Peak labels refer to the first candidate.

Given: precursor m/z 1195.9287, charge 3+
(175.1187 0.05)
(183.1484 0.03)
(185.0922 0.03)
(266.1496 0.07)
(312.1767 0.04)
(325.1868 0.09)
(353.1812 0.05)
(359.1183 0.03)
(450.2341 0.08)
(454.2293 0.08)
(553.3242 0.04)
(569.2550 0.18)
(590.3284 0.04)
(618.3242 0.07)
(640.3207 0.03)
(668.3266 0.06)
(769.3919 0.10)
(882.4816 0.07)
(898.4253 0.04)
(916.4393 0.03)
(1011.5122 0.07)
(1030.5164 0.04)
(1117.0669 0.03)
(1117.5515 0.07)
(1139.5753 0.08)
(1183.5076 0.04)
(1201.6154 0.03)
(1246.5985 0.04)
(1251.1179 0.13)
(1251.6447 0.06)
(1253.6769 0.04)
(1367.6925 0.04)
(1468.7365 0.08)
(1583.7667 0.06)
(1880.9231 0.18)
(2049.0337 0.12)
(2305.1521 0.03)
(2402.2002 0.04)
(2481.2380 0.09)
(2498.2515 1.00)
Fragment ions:
175.1187	y1
312.1767	y2
553.3242	y4
769.3919	y6
882.4816	y7
1011.5122	y8
1139.5753	y9
1367.6925	y11
1468.7365	y12
1583.7667	y13
1880.9231	y16
2049.0337	y18
1117.0669	y20^2
2498.2515	y23
618.3242	y10-NH3^2
2481.2380	y23-NH3
185.0922	internal-PS
266.1496	internal-PPA
325.1868	internal-PLN
353.1812	internal-PAPS
359.1183	internal-NED
450.2341	internal-PPAPS
454.2293	internal-PLNE
569.2550	internal-PLNED
668.3266	internal-PLNEDV
First choice: TAPLNEDVFTPPAPSPAPSLDTDIQELSEQIHR
Probability: 0.90
Elemental formula: C157H245N41O55; Error: +0.2 ppm; Explained intensity: 80%; Backbone bonds with an ion: 14 of 32; Neutral mass: 3584.764 Da

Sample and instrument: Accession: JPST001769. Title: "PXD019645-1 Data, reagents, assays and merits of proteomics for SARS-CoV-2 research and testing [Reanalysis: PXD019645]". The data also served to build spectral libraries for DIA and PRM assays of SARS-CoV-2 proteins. Cell line proteomes, likely fractionated for deep coverage and in part stable isotope labelled; LC-MS/MS on Orbitrap Fusion Lumos; reprocessed with MaxQuant. The proteins underwent trypsin digestion. Acquired on Orbitrap Fusion Lumos.